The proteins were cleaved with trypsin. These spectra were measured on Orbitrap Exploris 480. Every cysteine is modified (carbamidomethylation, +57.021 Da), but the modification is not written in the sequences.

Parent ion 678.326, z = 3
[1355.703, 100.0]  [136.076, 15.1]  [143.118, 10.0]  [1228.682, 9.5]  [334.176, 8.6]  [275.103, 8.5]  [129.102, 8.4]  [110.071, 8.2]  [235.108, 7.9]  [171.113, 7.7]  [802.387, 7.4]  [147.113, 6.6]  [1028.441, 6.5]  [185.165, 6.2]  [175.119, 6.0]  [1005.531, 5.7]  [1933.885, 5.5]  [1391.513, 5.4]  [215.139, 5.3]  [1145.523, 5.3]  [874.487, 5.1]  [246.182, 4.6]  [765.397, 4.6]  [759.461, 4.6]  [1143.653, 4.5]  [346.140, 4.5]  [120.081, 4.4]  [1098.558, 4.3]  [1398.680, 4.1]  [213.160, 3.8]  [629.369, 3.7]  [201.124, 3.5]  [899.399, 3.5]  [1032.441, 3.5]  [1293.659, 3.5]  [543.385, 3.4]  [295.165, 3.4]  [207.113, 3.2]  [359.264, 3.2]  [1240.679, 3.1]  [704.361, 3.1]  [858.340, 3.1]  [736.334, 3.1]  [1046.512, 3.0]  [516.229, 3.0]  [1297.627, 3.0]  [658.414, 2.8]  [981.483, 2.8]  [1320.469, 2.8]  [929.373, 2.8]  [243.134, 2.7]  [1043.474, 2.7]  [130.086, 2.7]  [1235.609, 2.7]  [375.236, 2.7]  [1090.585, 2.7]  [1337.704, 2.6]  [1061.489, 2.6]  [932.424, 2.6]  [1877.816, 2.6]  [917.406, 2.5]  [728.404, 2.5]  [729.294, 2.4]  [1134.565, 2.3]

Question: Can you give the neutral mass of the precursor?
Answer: 2031.956 Da, i.e. (m/z − 1.00728) × 3.

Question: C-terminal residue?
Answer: K (lysine).

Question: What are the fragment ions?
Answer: 110.071 immonium H, 129.102 y1-18, 130.086 y1-17, 136.076 immonium Y, 143.118 a2, 147.113 y1, 171.113 b2, 246.182 y2, 359.264 y3, 543.385 y5, 658.414 y6, 736.334 b7, 759.461 y7, 874.487 y8, 899.399 b8, 1005.531 y9, 1028.441 b9, 1134.565 y10, 1297.627 y11, 1933.885 y17

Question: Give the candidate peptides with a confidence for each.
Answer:
1. VANAEHNYEMDTDALIVK (confidence 99%)

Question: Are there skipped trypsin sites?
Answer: Zero missed sites.

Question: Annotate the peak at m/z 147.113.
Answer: Assignment for m/z 147.113: y1, i.e. the last residue (K), charge 1+.